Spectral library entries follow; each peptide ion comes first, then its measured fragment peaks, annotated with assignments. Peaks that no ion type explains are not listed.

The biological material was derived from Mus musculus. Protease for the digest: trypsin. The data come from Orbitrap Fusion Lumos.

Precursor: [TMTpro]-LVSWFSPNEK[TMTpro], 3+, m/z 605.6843
1. 102.056 , 4 = E immonium
2. 120.081 , 100 = F immonium
3. 157.098 , 9 = int. SP-CO
4. 159.092 , 43 = W immonium
5. 167.083 , 8 = int. SP-H2O
6. 185.092 , 4 = int. SP
7. 207.114 , 5 = int. FS-CO
8. 212.104 , 16 = int. PN
9. 235.109 , 4 = int. FS
10. 305.217 , 24 = tag ion
11. 341.148 , 4 = int. PNE
12. 387.721 , 4 = y4-NH3++
13. 390.305 , 15 = a1+
14. 396.235 , 11 = y4++
15. 418.301 , 58 = b1+
16. 451.324 , 47 = y1+
17. 517.368 , 37 = b2+
18. 562.360 , 4 = y2-H2O+
19. 580.364 , 26 = y2+
20. 586.392 , 29 = b3-H2O+
21. 677.385 , 11 = y3-NH3+
22. 694.411 , 33 = y3+
23. 762.487 , 23 = a4+
24. 772.471 , 13 = b4-H2O+
25. 790.478 , 27 = b4+
26. 791.462 , 47 = y4+
27. 878.489 , 6 = y5+
28. 937.557 , 6 = b5+
Reliability: very high, 99%

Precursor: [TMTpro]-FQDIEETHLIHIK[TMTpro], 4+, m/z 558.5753
1. 101.071 , 17 = Q immonium
2. 102.055 , 16 = E immonium
3. 110.072 , 79 = H immonium
4. 120.081 , 24 = F immonium
5. 223.157 , 13 = int. HL-CO
6. 239.115 , 8 = int. TH
7. 244.096 , 5 = int. QD
8. 251.151 , 18 = int. HL
9. 305.216 , 30 = tag ion
10. 350.145 , 7 = int. ETH-H2O
11. 351.237 , 7 = y3++
12. 352.200 , 9 = int. THL
13. 364.234 , 8 = int. HLI
14. 368.160 , 10 = int. ETH
15. 424.290 , 12 = a1+
16. 451.322 , 68 = y1+
17. 481.243 , 7 = int. ETHL
18. 497.200 , 5 = int. EETH
19. 532.851 , 5 = y6++
20. 564.408 , 35 = y2+
21. 580.344 , 21 = b2+
22. 639.386 , 11 = y8-NH3++
23. 652.830 , 7 = b8++
24. 667.371 , 22 = a3+
25. 678.342 , 9 = b3-NH3+
26. 695.372 , 100 = b3+
27. 701.466 , 45 = y3+
28. 780.459 , 14 = a4+
29. 808.461 , 7 = b4+
30. 927.632 , 7 = y5+
Reliability: very high, 99%

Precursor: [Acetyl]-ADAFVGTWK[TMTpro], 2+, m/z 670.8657
1. 114.056 , 7 = b1+
2. 120.081 , 16 = F immonium
3. 159.077 , 3 = int. GT
4. 159.092 , 5 = W immonium
5. 229.083 , 41 = b2+
6. 272.125 , 30 = a3+
7. 300.120 , 100 = b3+
8. 305.216 , 4 = tag ion
9. 447.187 , 15 = b4+
10. 451.321 , 32 = y1+
11. 637.401 , 18 = y2+
12. 738.448 , 6 = y3+
13. 777.467 , 6 = y4-H2O+
14. 795.472 , 21 = y4+
15. 876.529 , 3 = y5-H2O+
16. 894.549 , 4 = y5+
Reliability: very high, 99%

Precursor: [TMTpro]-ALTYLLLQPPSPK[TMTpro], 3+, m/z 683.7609
1. 136.076 , 72 = Y immonium
2. 305.213 , 30 = tag ion
3. 415.262 , 33 = y5++
4. 451.319 , 91 = y1+
5. 548.375 , 100 = y2+
6. 572.366 , 36 = b3-H2O+
7. 590.382 , 77 = b3+
8. 635.406 , 43 = y3+
9. 732.449 , 58 = y4+
10. 753.450 , 99 = b4+
11. 829.519 , 45 = y5+
12. 866.535 , 93 = b5+
Reliability: very high, 99%